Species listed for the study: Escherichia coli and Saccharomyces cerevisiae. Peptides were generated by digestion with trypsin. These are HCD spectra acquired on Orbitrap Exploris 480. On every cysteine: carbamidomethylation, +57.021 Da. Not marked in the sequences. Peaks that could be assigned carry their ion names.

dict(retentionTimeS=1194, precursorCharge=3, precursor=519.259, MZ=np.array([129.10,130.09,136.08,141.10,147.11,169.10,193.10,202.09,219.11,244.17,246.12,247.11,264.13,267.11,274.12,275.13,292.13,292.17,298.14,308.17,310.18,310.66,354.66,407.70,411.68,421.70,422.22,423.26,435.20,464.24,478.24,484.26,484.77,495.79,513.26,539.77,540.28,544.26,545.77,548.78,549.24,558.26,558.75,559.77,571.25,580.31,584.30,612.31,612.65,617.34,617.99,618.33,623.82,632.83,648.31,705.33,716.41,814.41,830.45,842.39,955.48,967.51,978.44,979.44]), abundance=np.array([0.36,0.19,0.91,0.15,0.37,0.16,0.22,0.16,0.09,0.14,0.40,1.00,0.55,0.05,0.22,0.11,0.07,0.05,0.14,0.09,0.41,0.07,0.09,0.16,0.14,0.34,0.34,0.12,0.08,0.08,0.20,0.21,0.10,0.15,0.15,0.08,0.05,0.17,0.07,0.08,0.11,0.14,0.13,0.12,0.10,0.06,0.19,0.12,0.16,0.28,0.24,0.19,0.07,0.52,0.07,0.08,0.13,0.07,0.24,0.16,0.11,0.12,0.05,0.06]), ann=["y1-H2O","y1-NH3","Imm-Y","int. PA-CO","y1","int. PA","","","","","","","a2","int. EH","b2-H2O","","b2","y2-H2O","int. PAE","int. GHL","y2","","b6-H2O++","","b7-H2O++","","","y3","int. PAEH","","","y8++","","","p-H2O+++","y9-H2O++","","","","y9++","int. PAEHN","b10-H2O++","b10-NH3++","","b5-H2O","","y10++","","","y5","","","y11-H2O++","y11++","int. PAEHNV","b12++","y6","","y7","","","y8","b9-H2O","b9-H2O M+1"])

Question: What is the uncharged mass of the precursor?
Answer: 1554.755 Da, where the mass equals 3 times (m/z − 1.00728).

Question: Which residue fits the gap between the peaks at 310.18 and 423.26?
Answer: Subtraction gives 113.08, which matches the residue mass of leucine or isoleucine (L/I) (113.08).

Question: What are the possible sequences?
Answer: QYPAEHNVGHLYK (99%)